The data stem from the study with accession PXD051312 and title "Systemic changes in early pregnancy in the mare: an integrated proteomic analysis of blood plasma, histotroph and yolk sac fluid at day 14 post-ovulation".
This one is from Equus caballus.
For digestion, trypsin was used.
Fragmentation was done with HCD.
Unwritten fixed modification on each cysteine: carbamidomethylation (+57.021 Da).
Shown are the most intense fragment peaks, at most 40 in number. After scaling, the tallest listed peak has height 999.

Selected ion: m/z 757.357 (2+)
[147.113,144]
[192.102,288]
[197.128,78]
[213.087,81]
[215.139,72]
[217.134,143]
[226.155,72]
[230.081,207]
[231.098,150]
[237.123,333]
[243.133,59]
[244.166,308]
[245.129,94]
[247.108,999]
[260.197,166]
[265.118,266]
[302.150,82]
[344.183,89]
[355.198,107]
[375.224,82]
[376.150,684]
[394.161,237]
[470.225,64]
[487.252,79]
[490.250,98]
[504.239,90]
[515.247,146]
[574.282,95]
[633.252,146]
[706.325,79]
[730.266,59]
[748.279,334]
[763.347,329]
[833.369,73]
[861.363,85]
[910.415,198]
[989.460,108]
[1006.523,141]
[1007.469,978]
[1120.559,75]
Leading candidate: YTELPFGSEDDLK
Confidence: firm, 99%
Theoretical neutral mass: 1512.6984 Da; Bond coverage: 10 of 12; Precursor neutral mass: 1512.699 Da; Residues the ladder does not order: Y1-T2, S8-E9
Annotated peaks:
147.113 y1 +K
260.197 y2 +L
375.224 y3 +D
490.250 y4 +D
706.325 y6 +SE
763.347 y7 +G
910.415 y8 +F
1007.469 y9 +P
504.239 y9²⁺
1120.559 y10 +L
265.118 b2 +YT
394.161 b3 +E
989.460 y9-H2O
247.108 b2-H2O
376.150 b3-H2O
237.123 a2
213.087 int. TE-H2O
215.139 int. EL-CO
217.134 int. PF-CO
231.098 int. TE
243.133 int. EL
245.129 int. PF
302.150 int. PFG
344.183 int. TEL
487.252 int. ELPF
633.252 int. PFGSED